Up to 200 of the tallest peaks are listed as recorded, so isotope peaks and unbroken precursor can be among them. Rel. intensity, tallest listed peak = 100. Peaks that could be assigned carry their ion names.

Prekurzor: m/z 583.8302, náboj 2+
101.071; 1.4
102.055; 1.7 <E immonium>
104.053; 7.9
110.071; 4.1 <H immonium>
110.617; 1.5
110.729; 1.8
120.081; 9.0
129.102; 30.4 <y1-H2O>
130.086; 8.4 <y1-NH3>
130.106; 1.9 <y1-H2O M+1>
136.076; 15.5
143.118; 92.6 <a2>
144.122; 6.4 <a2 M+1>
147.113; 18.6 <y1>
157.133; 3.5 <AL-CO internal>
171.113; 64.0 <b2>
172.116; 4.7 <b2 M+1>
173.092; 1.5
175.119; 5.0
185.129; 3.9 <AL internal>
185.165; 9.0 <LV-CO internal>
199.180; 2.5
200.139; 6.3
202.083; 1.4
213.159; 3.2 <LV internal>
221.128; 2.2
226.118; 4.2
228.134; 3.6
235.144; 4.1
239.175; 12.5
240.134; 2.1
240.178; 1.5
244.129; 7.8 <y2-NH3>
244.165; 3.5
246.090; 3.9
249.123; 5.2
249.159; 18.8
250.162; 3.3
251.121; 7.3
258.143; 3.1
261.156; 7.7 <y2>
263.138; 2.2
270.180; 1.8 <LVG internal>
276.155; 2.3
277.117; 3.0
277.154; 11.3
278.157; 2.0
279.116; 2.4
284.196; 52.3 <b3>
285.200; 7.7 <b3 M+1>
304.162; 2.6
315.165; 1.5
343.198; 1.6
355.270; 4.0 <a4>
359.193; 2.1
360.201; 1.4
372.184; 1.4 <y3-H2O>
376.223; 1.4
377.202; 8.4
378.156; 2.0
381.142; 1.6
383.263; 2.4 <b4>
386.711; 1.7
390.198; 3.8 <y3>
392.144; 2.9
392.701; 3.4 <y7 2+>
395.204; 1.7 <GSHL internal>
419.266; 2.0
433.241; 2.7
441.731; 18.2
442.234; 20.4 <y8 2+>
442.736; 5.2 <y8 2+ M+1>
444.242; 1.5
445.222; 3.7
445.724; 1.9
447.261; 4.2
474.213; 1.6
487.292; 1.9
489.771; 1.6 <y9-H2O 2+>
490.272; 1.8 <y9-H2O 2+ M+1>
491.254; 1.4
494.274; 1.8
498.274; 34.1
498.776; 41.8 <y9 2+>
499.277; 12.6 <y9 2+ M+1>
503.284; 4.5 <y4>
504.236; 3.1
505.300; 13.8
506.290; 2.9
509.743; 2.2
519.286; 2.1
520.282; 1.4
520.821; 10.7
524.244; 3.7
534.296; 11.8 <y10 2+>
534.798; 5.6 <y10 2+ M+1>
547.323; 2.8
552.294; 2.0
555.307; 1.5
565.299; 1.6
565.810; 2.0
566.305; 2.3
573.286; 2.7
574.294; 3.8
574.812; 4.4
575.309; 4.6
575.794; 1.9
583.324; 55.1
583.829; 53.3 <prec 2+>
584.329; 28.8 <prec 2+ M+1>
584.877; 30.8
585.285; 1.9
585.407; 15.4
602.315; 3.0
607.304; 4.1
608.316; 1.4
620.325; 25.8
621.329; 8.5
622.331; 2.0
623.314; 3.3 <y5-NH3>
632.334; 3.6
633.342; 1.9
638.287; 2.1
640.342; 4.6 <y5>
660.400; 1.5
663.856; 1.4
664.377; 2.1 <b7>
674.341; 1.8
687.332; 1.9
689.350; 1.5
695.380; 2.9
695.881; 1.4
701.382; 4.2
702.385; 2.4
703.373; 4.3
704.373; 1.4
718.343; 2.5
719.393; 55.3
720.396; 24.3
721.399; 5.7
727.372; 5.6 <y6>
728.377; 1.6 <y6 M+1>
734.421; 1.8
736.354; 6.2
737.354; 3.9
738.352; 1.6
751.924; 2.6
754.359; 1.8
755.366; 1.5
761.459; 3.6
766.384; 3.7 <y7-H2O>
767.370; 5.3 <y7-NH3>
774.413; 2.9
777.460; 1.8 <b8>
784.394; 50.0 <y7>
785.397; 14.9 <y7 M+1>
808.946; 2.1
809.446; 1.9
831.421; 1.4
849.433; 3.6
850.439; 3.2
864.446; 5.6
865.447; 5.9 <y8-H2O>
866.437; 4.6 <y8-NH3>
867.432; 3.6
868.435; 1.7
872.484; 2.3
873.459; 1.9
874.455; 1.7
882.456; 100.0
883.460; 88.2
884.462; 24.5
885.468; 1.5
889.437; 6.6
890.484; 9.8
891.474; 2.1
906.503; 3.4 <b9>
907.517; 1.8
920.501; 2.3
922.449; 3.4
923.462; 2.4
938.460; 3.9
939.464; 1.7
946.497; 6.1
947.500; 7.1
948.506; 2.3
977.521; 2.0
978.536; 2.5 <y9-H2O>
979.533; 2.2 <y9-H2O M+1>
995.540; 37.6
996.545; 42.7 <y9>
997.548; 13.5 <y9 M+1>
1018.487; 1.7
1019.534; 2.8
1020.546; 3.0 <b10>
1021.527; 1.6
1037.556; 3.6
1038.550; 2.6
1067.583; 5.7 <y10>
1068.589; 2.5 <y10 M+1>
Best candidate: VALVGSHLENK
Assignment confidence: firm, 99%
PTMs: none | Molecular formula: C51H87N15O16 | Precursor mass error: +0.3 ppm | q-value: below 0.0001 | Order not fixed by the main ion series: none
Probable co-eluting peptide: GIIYVDKTEK, charge 2, m/z 583.33; its peaks: 276.155 is y2, 377.202 is y3, 447.261 is b4, 505.300 is y4, 620.325 is y5, 719.393 is y6, 882.456 is y7, 995.540 is y8, 1019.534 is b9

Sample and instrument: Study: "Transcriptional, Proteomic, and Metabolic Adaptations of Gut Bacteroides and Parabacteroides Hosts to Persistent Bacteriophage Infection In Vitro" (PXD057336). The digesting enzyme was trypsin. Fragment spectra were generated by HCD and measured on Orbitrap Exploris 480.